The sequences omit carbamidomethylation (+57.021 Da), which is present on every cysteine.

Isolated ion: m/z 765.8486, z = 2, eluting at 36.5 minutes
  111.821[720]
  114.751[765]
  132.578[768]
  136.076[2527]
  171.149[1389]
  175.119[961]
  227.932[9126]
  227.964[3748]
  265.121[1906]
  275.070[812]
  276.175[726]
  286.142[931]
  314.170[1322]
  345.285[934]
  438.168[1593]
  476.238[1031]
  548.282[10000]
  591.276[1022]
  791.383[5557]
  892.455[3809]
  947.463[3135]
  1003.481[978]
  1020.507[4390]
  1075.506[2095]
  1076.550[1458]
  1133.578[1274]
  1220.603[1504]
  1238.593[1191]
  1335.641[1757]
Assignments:
y1 +R	175.119
y4 +PEF	548.282
y7 +AGD	791.383
y9 +GV	947.463
y11 +GA	1075.506
y12 +Y	1238.593
b3-18	438.168
a2	265.121
Imm-Y	136.076
Best match: EYYGAGVAGDPEFR
Match probability: 0.90
Formula: C69H95N17O23 | Precursor error: +2.6 ppm | Explained intensity: 43% | Backbone bonds with an ion: 6 of 13 | Order not fixed by the main ion series: E1-Y2, G4-A5, G6-V7, A8-D10, P11-F13

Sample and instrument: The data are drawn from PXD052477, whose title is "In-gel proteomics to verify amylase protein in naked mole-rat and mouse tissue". Species in the dataset: Mus musculus and Heterocephalus glaber. Sample details: extract: in-gel tryptic digest. Protease for the digest: trypsin. The fragmentation method was HCD, and the measurements were made on Orbitrap Exploris 480.